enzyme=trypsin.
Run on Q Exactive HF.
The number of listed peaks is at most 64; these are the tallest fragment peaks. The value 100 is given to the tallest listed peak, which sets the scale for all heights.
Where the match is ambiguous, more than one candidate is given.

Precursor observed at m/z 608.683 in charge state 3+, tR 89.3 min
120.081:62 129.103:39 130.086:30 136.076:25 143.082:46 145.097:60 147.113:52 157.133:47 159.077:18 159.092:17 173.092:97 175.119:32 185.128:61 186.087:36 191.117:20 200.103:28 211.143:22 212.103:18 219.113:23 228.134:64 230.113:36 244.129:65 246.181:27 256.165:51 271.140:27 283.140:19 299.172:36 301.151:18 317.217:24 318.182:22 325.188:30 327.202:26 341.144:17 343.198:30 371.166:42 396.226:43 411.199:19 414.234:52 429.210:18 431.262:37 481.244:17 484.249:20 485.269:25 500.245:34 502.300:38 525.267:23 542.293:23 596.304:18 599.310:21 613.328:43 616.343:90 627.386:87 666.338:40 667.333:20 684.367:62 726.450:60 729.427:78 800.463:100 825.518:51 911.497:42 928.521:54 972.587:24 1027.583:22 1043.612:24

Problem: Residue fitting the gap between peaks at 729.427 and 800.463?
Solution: The interval measures 71.036 and matches alanine (A), residue mass 71.037.

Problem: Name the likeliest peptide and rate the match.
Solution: AAQSAALAIVQAINANAVK
Assignment confidence: very high
Lower-ranked matches: none found

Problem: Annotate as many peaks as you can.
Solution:
m/z 129.103: y1-H2O
m/z 130.086: y1-NH3
m/z 143.082: b2
m/z 147.113: y1
m/z 157.133: int AL-CO
m/z 159.077: int SA
m/z 185.128: int AL
m/z 186.087: int NA
m/z 200.103: int AQ
m/z 212.103: int SAA-H2O
m/z 228.134: int VQ
m/z 230.113: int SAA
m/z 246.181: y2
m/z 256.165: int AAL
m/z 271.140: b3
m/z 299.172: int VQA
m/z 317.217: y3
m/z 327.202: int AALA
m/z 341.144: b4-NH3
m/z 343.198: int SAAL
m/z 371.166: int NANA
m/z 411.199: b5-H2O
m/z 414.234: y4-NH3
m/z 429.210: b5
m/z 431.262: y4
m/z 485.269: y5-NH3
m/z 500.245: b6
m/z 502.300: y5
m/z 596.304: b7-NH3
m/z 599.310: y6-NH3
m/z 613.328: b7
m/z 616.343: y6
m/z 684.367: b8
m/z 729.427: y7
m/z 800.463: y8
m/z 911.497: y9-NH3
m/z 928.521: y9
m/z 1027.583: y10

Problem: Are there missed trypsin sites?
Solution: Zero.